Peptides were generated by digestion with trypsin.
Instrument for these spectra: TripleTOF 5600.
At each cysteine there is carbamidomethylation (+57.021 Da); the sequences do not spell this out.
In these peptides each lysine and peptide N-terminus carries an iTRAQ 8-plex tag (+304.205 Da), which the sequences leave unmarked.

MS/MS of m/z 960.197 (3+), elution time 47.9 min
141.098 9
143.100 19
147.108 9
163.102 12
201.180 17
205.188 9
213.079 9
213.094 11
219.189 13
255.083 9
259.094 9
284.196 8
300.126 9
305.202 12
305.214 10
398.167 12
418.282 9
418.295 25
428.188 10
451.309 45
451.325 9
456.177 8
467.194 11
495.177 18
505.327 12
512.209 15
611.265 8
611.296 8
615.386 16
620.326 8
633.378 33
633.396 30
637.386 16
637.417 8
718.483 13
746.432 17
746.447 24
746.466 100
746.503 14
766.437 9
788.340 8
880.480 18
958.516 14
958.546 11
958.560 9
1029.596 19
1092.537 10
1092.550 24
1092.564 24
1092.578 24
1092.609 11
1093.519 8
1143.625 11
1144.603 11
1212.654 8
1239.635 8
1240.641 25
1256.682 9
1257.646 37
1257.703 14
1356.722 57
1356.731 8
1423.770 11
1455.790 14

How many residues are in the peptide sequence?
It contains 21 residues.

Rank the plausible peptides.
LSQLPDANNVVIAFPDDGAWK
Confidence: very strong

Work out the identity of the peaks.
746.466 -> b4, 633.396 -> b3, 1240.641 -> b9-NH3, 418.295 -> b1, 1092.564 -> y7, 1029.596 -> b7, 880.480 -> y5, 615.386 -> b3-H2O, 637.386 -> y2, 512.209 -> internal PDANN, 1455.790 -> b11, 398.167 -> internal PDAN, 505.327 -> b2, 1423.770 -> y10, 958.546 -> b6, 1143.625 -> b8, 305.214 -> tag ion, 300.126 -> internal ANN, 451.325 -> y1, 1356.731 -> b10, 284.196 -> internal VIA, 620.326 -> y8^2+, 1239.635 -> y8

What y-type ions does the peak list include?
y1, y2, y5, y7, y8 and y10.